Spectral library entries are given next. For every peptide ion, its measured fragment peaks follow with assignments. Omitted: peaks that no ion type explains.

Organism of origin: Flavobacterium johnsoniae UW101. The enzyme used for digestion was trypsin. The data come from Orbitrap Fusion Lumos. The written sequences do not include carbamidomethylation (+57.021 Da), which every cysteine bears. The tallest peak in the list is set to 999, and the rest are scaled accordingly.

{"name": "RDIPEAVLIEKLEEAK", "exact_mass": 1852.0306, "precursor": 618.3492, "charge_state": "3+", "mz": [781.419, 682.351, 959.540, 894.503, 846.456, 611.314, 218.149, 1072.620, 717.412, 753.424, 589.318, 1136.628, 1007.587, 866.510, 480.273, 385.219, 341.679, 391.213, 828.445, 536.816, 818.447, 185.165, 1108.627, 171.112, 680.404, 484.310, 213.160, 447.756, 500.273, 689.408, 329.182, 371.228, 476.235, 583.320, 347.192], "I": [999, 986, 648, 594, 579, 433, 303, 281, 256, 248, 226, 212, 175, 151, 145, 121, 105, 99, 97, 88, 87, 70, 65, 63, 62, 60, 60, 59, 58, 57, 57, 55, 54, 45, 43], "ann": ["b7", "b6", "y8", "b8", "y7", "b5", "y2", "y9", "y6", "a7", "y5", "b10", "b9", "a8", "y8(2+)", "b3", "b6(2+)", "b7(2+)", "y7-H2O", "y9(2+)", "b14(2+)", "int(VL-CO)", "a10", "int(AV)", "b12-H2O(2+)", "int(LIEK)", "int(VL)", "b8(2+)", "int(EKLE)", "b12(2+)", "y3-H2O", "int(IEK)", "y4", "a5", "y3"]}
Posterior probability: 0.99

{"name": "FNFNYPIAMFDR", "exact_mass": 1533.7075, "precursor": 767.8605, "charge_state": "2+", "mz": [849.428, 262.119, 1012.493, 1126.532, 175.119, 1273.606, 639.294, 234.124, 752.372, 245.092, 1109.499, 506.207, 282.180, 136.076], "I": [999, 590, 322, 254, 242, 240, 170, 165, 129, 105, 100, 86, 78, 75], "ann": ["y7", "b2", "y8", "y9", "y1", "y10", "y5", "a2", "y6", "b2-NH3", "y9-NH3", "b4-NH3", "int(PIA)", "Imm-Y"]}
Posterior probability: 0.99

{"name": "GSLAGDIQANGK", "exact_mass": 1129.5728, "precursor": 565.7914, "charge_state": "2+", "mz": [802.402, 873.439, 240.134, 389.213, 630.354, 318.176, 517.271, 258.144, 157.133, 185.128, 745.381, 500.246, 329.181, 129.102, 856.415, 785.377, 204.134, 357.176, 372.187, 242.149, 201.123, 301.186, 173.128, 244.092, 986.519, 483.217, 147.112, 311.171, 301.151, 414.196, 314.146, 556.786, 145.060, 784.395, 313.185, 368.192, 130.086, 230.149, 371.202], "I": [999, 795, 759, 322, 267, 236, 222, 219, 205, 186, 153, 145, 141, 135, 111, 98, 90, 81, 79, 77, 68, 66, 66, 65, 56, 49, 48, 42, 40, 37, 36, 35, 35, 30, 29, 28, 27, 27, 27], "ann": ["y8", "y9", "b3-H2O", "y4", "y6", "y3", "y5", "b3", "int(LA-CO)", "int(LA)", "y7", "y5-NH3", "b4", "y1-H2O", "y9-NH3", "y8-NH3", "y2", "int(DIQ)", "y4-NH3", "int(IQ)", "int(SL)", "a4", "int(SL-CO)", "int(AGD)", "y10", "b6-H2O", "y1", "b4-H2O", "y3-NH3", "int(GDIQ)", "int(QAN)", "precursor-H2O(2+)", "b2", "y8-H2O", "int(IQA)", "b5-H2O", "y1-NH3", "a3", "y4-H2O"]}
Posterior probability: 0.99

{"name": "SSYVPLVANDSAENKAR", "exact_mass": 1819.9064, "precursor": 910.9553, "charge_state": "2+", "mz": [1384.713, 320.124, 1075.510, 338.134, 692.861, 775.405, 1004.473, 211.144, 1174.577, 1287.660, 587.793, 310.212, 183.149, 437.203, 890.434], "I": [999, 490, 446, 305, 232, 214, 174, 155, 147, 114, 98, 94, 90, 68, 60], "ann": ["y13", "b3-H2O", "y10", "b3", "y13(2+)", "y7", "y9", "int(PL)", "y11", "y12", "y11(2+)", "int(VPL)", "int(PL-CO)", "b4", "y8"]}
Posterior probability: 0.99

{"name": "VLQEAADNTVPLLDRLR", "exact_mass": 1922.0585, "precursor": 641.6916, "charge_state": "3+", "mz": [791.930, 855.959, 847.447, 598.858, 727.409, 185.164, 656.372, 691.891, 865.524, 441.779, 213.159, 882.551, 175.118, 783.423, 782.925, 444.305, 541.838, 242.150, 590.346, 864.541, 846.948, 222.655, 341.218, 542.302, 197.127, 201.122], "I": [999, 713, 679, 676, 645, 550, 370, 347, 339, 277, 223, 190, 145, 144, 137, 132, 123, 121, 105, 100, 99, 90, 81, 73, 68, 65], "ann": ["y14(2+)", "y15(2+)", "y15-NH3(2+)", "y10(2+)", "y13(2+)", "a2", "y11(2+)", "y12(2+)", "y7-NH3", "y7(2+)", "b2", "y7", "y1", "y14-NH3(2+)", "y14-H2O(2+)", "y3", "y9(2+)", "int(LQ)", "y10-NH3(2+)", "y7-H2O", "y15-H2O(2+)", "y3(2+)", "b3", "y4-NH3", "int(VP)", "int(TV)"]}
Posterior probability: 0.99

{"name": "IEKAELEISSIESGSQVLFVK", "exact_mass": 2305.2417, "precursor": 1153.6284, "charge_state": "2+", "mz": [1380.740, 442.267, 571.310, 243.134, 1293.704, 215.139, 1493.822, 1622.858, 1093.587, 813.435, 964.550, 393.251, 424.256, 926.519, 684.395, 1206.672, 506.335, 877.517, 314.171, 443.213, 246.181, 898.525, 605.400, 341.218, 553.298], "I": [999, 534, 515, 455, 451, 438, 428, 373, 360, 354, 309, 306, 265, 259, 245, 227, 222, 208, 198, 181, 175, 175, 174, 156, 152], "ann": ["y13", "b4", "b5", "b2", "y12", "a2", "y14", "y15", "y10", "b7", "y9", "y3", "b4-H2O", "b8", "b6", "y11", "y4", "y8", "int(AEL)", "int(AELE)", "y2", "a8", "y5", "int(QVL)", "b5-H2O"]}
Posterior probability: 0.99